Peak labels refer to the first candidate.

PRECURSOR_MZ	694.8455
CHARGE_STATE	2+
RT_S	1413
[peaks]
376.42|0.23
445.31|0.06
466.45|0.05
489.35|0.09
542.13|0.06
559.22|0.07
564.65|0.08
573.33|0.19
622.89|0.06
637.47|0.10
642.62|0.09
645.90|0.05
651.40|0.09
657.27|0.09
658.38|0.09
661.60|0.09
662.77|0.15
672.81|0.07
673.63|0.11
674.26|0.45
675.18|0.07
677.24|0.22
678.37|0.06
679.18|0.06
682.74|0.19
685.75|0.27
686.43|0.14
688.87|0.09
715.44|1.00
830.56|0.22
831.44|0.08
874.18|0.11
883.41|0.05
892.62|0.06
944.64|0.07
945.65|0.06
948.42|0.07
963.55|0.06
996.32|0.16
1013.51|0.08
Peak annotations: 376.42 (y_1); 445.31 (b_4); 489.35 (y_2); 542.13 (b_5-NH3); 559.22 (b_5); 573.33 (y_8^2); 657.27 (b_6-NH3); 674.26 (b_6); 675.18 (b_6 iso1); 685.75 (precursor-H2O^2); 715.44 (y_4); 830.56 (y_5); 831.44 (y_5 iso1); 883.41 (b_8-NH3); 944.64 (y_6); 996.32 (b_9-NH3)
Likeliest peptide: NENSNDPELK(+229.16)
Est. probability: 0.99
Other possibilities: none in contention
Modified residues: a TMT 6/10/11-plex tag on K10 | Elemental formula: C54[13C]4H94N15[15N]O23 | Theoretical neutral mass: 1387.6782 Da | Precursor error: -1.3 ppm | Matched intensity: 59% | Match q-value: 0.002 | Taxon: Homo sapiens | Observed mass: 1387.676 Da | Residues the ladder does not order: N1-E2, N3-S4, P7-E8

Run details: The analysed material came from Homo sapiens. Sample details: fraction: 2. Digestion was done with trypsin. These are CID spectra acquired on Orbitrap Fusion Lumos. Low-resolution MS/MS; allow 0.5 m/z on fragment masses.